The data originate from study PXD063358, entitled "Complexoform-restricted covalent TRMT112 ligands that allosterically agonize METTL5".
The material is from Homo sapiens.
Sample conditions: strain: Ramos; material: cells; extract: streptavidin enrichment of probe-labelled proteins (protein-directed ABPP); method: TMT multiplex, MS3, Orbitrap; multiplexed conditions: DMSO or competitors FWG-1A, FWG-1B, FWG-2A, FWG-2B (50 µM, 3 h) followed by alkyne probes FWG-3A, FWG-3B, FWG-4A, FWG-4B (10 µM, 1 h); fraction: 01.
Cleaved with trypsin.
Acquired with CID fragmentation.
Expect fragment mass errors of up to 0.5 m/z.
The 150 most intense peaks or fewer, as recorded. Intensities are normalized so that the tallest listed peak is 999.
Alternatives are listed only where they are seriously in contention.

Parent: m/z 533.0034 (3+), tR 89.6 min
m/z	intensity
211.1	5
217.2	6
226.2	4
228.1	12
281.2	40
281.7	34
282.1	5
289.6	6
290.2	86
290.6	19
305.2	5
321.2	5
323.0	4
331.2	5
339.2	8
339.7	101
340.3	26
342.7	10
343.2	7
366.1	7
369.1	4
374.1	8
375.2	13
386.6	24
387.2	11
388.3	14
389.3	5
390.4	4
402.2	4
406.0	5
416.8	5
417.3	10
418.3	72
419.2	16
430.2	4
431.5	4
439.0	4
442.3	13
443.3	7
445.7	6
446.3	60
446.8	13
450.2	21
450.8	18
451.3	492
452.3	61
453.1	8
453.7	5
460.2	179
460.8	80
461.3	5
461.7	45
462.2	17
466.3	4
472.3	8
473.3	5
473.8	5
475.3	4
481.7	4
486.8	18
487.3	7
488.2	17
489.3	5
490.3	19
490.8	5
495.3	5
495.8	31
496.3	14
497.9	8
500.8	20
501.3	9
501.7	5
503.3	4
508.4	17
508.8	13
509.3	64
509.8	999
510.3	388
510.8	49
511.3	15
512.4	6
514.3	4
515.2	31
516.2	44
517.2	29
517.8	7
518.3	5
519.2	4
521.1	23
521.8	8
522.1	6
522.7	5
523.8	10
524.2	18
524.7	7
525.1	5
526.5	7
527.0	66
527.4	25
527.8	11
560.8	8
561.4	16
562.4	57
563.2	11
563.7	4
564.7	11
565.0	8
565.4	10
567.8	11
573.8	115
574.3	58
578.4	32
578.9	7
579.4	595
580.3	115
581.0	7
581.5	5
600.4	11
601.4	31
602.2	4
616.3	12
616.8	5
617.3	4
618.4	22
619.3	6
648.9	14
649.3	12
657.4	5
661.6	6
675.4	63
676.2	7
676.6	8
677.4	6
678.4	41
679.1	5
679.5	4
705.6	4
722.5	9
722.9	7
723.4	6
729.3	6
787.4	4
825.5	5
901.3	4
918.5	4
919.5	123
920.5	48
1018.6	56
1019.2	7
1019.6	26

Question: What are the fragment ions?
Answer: 451.3 is y1 +K(+304.21) | 579.4 is y2 +Q | 290.2 is y2(2+) | 678.4 is y3 +V | 339.7 is y3(2+) | 418.3 is b1 +(+304.21)-I | 618.4 is b3 +LS | 675.4 is b4 +G | 386.6 is b5(2+) +P | 919.5 is b6 +F | 460.2 is b6(2+) | 1018.6 is b7 +V | 509.8 is b7(2+) | 573.8 is b8(2+) +Q | 562.4 is y2-NH3 | 500.8 is b7-H2O(2+) | 419.2 is b1 M+1 | 452.3 is y1 M+1 | 563.2 is y2-NH3 M+1 | 580.3 is y2 M+1 | 619.3 is b3 M+1 | 676.2 is b4 M+1 | 920.5 is b6 M+1

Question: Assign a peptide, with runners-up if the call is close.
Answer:
  (+304.21)-ILSGPFVQK(+304.21): firm

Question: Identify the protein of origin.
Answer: Trifunctional purine biosynthetic protein adenosine-3 (GART, P22102), residues 898 to 906.

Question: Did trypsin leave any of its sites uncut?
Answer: Zero.